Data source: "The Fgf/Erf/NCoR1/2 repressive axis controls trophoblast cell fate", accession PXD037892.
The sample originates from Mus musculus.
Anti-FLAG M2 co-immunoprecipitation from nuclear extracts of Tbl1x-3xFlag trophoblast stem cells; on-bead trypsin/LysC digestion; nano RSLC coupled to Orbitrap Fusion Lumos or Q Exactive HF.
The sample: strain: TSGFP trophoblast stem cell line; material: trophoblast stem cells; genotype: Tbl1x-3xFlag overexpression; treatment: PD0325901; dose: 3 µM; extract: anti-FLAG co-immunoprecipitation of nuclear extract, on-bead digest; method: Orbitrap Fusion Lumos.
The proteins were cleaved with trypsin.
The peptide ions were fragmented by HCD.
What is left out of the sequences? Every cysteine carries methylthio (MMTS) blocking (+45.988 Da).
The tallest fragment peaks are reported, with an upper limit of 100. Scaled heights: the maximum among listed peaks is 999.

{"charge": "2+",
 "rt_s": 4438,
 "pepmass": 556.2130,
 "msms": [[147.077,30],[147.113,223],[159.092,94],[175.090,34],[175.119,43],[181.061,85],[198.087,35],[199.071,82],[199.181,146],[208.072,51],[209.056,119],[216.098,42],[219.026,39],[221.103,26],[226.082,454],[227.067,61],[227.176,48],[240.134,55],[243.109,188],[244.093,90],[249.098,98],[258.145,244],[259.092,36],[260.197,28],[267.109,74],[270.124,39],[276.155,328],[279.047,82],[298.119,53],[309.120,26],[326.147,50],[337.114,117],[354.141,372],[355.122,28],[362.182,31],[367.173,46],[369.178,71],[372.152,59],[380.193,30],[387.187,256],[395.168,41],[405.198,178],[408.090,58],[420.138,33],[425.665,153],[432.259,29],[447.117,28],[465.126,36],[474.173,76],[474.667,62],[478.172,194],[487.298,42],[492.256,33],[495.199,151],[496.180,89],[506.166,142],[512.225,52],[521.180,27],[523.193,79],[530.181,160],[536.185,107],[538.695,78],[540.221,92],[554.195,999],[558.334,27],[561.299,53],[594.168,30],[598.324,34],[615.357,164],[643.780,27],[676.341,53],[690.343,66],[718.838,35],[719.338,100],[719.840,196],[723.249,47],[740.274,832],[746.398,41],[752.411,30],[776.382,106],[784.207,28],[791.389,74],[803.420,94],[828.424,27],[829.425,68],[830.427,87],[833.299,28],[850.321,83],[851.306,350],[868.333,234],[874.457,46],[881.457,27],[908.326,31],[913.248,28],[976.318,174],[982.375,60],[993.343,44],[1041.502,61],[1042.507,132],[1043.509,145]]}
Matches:
1. ENQWCEEK, probability 0.99
Formula: C45H66N12O17S2
Calculated mass: 1110.4110 Da
Precursor mass error: +0.4 ppm
Share of listed intensity explained: 55%
Bond coverage: 7 of 7
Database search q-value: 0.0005
From protein: S-phase kinase-associated protein 1 (Skp1, Q9WTX5)
Location: 156-163
Species: Mus musculus
Precursor neutral mass: 1110.411 Da
Explained peaks: 147.113 [y1]; 276.155 [y2]; 405.198 [y3]; 554.195 [y4]; 740.274 [y5]; 868.333 [y6]; 982.375 [y7]; 244.093 [b2]; 372.152 [b3]; 258.145 [y2-18]; 387.187 [y3-18]; 536.185 [y4-18]; 723.249 [y5-17]; 850.321 [y6-18]; 851.306 [y6-17]; 425.665 [y6-18^2+]; 226.082 [b2-18]; 227.067 [b2-17]; 354.141 [b3-18]; 355.122 [b3-17]; 540.221 [b4-18]; 216.098 [a2]; 243.109 [int NQ]; 259.092 [int EE]; 279.047 [int CE]; 408.090 [int CEE]; 447.117 [int WCE-18]; 465.126 [int WCE]; 594.168 [int WCEE]; 159.092 [immonium W]